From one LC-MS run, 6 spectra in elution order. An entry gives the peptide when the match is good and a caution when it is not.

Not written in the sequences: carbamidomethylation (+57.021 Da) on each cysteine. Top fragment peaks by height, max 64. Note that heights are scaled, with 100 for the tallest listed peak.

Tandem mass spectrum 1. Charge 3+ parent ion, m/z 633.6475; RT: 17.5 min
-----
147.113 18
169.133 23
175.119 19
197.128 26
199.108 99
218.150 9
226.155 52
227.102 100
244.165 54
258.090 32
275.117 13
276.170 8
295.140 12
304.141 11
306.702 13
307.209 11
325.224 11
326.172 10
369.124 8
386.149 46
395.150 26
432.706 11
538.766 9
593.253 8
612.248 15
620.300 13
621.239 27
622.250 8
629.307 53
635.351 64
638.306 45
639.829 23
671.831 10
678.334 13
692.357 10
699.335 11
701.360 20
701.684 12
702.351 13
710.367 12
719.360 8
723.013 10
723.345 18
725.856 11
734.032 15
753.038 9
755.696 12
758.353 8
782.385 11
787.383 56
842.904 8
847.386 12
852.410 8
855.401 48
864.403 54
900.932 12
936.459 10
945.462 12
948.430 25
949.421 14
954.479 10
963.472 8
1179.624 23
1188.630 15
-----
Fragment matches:
147.113: y1 +K
244.165: y2 +P
629.307: y5 +PCQ
758.353: y6 +E
855.401: y7 +P
954.479: y8 +V
1179.624: y10 +PK
787.383: y13²⁺ +PCH
197.128: b2 +VP
326.172: b3 +E
945.462: b8
226.155: y2-H2O
936.459: y8-H2O
842.904: y14-H2O²⁺
169.133: a2
325.224: int(PKV)
386.149: int(PCQ)
395.150: int(PCH)
612.248: int(PEPCQ)
620.300: int(PCHPK)
719.360: int(PCHPKV)
Assignment: VPEPCHPKVPEPCQPK (0.65); VPEPCQPKVPEPCHPK (0.25)
More than one peptide fits the precursor and some of the fragments.

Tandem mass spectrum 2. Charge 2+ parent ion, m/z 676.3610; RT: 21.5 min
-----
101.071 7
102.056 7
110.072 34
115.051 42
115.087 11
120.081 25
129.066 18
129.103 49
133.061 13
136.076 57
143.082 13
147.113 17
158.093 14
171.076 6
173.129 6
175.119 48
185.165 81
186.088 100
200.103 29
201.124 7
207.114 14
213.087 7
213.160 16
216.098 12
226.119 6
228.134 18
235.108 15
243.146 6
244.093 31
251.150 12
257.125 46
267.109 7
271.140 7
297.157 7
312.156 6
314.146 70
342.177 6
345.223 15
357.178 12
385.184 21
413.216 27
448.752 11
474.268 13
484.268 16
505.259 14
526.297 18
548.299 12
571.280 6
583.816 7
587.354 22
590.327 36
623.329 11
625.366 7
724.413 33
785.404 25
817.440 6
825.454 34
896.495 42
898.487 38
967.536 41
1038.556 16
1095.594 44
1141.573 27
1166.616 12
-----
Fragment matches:
175.119: y1 +R
345.223: y3 +VA
474.268: y4 +E
587.354: y5 +L
724.413: y6 +H
825.454: y7 +T
896.495: y8 +A
448.752: y8²⁺
967.536: y9 +A
484.268: y9²⁺
1038.556: y10 +A
1095.594: y11 +G
548.299: y11²⁺
1166.616: y12 +A
583.816: y12²⁺
115.051: b1 +[Carbamyl]-A
186.088: b2 +A
257.125: b3 +A
314.146: b4 +G
385.184: b5 +A
158.093: a2
101.071: int(AG-CO)
115.087: int(AA-CO)
129.066: int(AG)
143.082: int(AA)
200.103: int(AAG)
251.150: int(HL)
271.140: int(AAGA)
102.056: imm. E
110.072: imm. H
Assignment: [Carbamyl]-AAAGAAATHLEVAR (0.99)
Elemental formula: C56H94N20O19
Calculated mass: 1350.7004 Da
Order not shown by the fragments: V12-A13

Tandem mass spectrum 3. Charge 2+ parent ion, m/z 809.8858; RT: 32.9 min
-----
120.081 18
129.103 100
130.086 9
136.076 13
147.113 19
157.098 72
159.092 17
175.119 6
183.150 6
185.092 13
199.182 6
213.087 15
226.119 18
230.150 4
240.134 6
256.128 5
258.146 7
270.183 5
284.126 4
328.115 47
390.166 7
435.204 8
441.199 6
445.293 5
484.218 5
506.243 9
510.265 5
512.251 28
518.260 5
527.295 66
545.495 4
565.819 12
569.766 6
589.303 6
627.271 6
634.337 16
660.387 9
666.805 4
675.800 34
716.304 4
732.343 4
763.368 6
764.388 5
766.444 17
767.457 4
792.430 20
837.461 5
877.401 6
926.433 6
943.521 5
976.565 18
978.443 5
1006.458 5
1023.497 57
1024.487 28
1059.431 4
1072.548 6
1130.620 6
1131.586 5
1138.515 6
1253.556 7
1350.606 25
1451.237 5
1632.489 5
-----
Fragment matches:
147.113: y1 +K
435.204: y3 +CQ
506.243: y4 +A
634.337: y5 +K
763.368: y6 +E
926.433: y7 +Y
1023.497: y8 +P
512.251: y8²⁺
1138.515: y9 +D
569.766: y9²⁺
1253.556: y10 +D
627.271: y10²⁺
1350.606: y11 +P
675.800: y11²⁺
732.343: y12²⁺ +L
129.103: y1-H2O
130.086: y1-NH3
258.146: y2-NH3
1006.458: y8-NH3
666.805: y11-H2O²⁺
328.115: int(PDD)
390.166: int(PYE)
441.199: int(LPDD)
518.260: int(PYEK)
589.303: int(PYEKA)
136.076: imm. Y
Assignment: [Acetyl]-LLPDDPYEKACQK (0.90)
Elemental formula: C71H111N17O24S
Calculated mass: 1617.7709 Da
Order not shown by the fragments: C11-Q12

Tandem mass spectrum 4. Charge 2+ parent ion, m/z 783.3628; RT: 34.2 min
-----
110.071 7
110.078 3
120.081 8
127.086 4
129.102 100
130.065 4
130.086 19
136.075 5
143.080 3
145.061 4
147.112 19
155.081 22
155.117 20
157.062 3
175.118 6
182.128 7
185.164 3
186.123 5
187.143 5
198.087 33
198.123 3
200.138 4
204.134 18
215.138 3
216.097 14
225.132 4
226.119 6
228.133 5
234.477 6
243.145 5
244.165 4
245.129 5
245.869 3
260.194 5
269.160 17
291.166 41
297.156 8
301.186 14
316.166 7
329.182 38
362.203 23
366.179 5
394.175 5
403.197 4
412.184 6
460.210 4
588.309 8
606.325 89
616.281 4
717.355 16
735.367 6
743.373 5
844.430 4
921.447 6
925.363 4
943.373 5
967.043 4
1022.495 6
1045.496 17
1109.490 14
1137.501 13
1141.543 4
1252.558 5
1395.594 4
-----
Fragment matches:
147.112: y1 +K
204.134: y2 +G
291.166: y3 +S
362.203: y4 +A
606.325: y6 +PF
735.367: y7 +E
921.447: y8 +W
1022.495: y9 +T
1252.558: y11 +DD
243.145: b2 +[Carbamyl]-KA
129.102: y1-H2O
130.086: y1-NH3
186.123: y2-H2O
588.309: y6-H2O
717.355: y7-H2O
225.132: b2-H2O
226.119: b2-NH3
297.156: b3-NH3
412.184: b4-NH3
943.373: b8-NH3
143.080: int(AA)
145.061: int(SG)
198.087: int(ASG-H2O)
216.097: int(ASG)
245.129: int(PF)
316.166: int(PFA)
403.197: int(PFAS)
120.081: imm. F
Assignment: [Carbamyl]-KAADDTWEPFASGK (0.99)
Elemental formula: C69H100N18O24
Calculated mass: 1564.7158 Da
Order not shown by the fragments: K1-A2, P9-F10

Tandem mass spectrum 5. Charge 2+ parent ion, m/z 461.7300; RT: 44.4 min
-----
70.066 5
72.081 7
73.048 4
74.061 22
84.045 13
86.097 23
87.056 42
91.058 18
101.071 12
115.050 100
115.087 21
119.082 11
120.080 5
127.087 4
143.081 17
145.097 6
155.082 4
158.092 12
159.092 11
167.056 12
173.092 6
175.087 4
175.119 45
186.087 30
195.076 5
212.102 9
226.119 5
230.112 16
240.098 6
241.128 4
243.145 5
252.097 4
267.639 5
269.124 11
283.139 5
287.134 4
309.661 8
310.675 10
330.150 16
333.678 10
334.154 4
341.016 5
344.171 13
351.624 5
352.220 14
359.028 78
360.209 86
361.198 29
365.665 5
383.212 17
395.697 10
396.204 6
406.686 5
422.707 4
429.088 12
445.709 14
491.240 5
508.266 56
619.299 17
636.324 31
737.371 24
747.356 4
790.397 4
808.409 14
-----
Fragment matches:
175.119: y1 +R
361.198: y2 +W
508.266: y3 +F
636.324: y4 +Q
737.371: y5 +T
808.409: y6 +A
115.050: b1 +[Carbamyl]-A
186.087: b2 +A
287.134: b3 +T
344.171: y2-NH3
491.240: y3-NH3
619.299: y4-NH3
790.397: y6-H2O
269.124: b3-H2O
87.056: a1
158.092: a2
145.097: int(AT-CO)
155.082: int(AT-H2O)
173.092: int(AT)
212.102: int(TQ-H2O)
230.112: int(TQ)
334.154: int(FW)
74.061: imm. T
84.045: imm. Q-NH3
101.071: imm. Q
120.080: imm. F
159.092: imm. W
Assignment: [Carbamyl]-AATQFWR (0.99)
Elemental formula: C42H59N13O11
Calculated mass: 921.4457 Da
Order not shown by the fragments: none

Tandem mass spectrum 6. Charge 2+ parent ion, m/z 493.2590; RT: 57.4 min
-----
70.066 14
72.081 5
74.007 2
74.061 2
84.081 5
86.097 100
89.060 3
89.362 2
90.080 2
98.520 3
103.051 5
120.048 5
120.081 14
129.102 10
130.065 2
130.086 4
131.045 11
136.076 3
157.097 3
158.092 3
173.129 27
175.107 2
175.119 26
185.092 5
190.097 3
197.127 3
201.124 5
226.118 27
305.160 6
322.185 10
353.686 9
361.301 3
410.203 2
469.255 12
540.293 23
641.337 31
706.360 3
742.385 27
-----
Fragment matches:
175.119: y1 +R
322.185: y2 +F
469.255: y3 +F
540.293: y4 +A
641.337: y5 +T
742.385: y6 +T
131.045: b1 +[Carbamyl]-S
158.092: y1-NH3
305.160: y2-NH3
226.118: b2-H2O
103.051: a1
74.061: imm. T
86.097: imm. L/I
120.081: imm. F
Assignment: [Carbamyl]-SLTTAFFR (0.99)
Elemental formula: C45H68N12O13
Calculated mass: 984.5029 Da
Order not shown by the fragments: none

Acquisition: Source organism: Homo sapiens. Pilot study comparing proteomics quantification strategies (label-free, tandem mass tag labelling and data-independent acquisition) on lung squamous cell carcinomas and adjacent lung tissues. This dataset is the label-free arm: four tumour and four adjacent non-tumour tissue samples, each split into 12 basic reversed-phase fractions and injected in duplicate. Conditions of this sample: material: lung tissue; clinical group: lung squamous cell carcinoma tumor; method: label-free LC-MS/MS, Q Exactive, basic reversed-phase fractionation; fraction: bRPLC fraction 07. Cleaved with trypsin. Ions fragmented via HCD.